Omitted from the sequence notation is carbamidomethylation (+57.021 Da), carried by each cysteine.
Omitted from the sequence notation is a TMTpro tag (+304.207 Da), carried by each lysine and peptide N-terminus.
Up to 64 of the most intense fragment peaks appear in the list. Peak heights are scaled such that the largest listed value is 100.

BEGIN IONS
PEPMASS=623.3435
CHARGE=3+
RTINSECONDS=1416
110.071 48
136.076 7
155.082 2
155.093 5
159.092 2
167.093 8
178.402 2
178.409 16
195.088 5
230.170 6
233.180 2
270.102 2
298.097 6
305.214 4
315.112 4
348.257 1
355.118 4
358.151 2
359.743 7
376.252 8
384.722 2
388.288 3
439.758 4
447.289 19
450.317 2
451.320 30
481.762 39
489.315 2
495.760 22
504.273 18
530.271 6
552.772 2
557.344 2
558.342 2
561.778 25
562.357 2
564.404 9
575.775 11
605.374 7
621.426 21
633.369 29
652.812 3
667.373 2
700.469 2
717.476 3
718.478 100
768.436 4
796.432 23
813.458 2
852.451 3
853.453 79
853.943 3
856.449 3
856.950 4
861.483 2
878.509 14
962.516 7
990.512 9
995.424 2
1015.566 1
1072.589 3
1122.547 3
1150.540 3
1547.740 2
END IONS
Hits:
1. AAWYGHCPGLK [firm, 99%]
Chemical formula: C74[13C]14H132N18[15N]4O20S | Calculated mass: 1867.0060 Da | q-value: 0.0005 | Protein match: Pyruvate dehydrogenase E1 component subunit beta, mitochondrial (PDHB, P11177) | Location: 163-173 | Taxon: Homo sapiens | Neutral mass: 1867.009 Da | Residues the ladder does not order: none
Peak annotations:
mz,ion
110.071,imm(H)
136.076,imm(Y)
155.082,internal-PG
159.092,imm(W)
167.093,internal-GH-CO
195.088,internal-GH
270.102,internal-HC-CO
298.097,internal-HC
305.214,whole tag
315.112,internal-CPG
348.257,a1
355.118,internal-GHC
358.151,internal-YGH
359.743,y4^2
376.252,b1
439.758,y5^2
447.289,b2
451.320,y1
495.760,b6^2
564.404,y2
575.775,b7^2
605.374,a3
621.426,y3
633.369,b3
652.812,b9^2
700.469,y4-H2O
718.478,y4
768.436,a4
796.432,b4
853.453,b5
861.483,y5-NH3
878.509,y5
962.516,a6
990.512,b6
1015.566,y6
1072.589,y7
1122.547,a7
1150.540,b7

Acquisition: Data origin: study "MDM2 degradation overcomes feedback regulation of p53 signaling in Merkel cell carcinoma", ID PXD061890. This one is from Homo sapiens. Digestion enzyme: trypsin. Acquisition details: instrument Orbitrap Fusion Lumos, fragmentation HCD.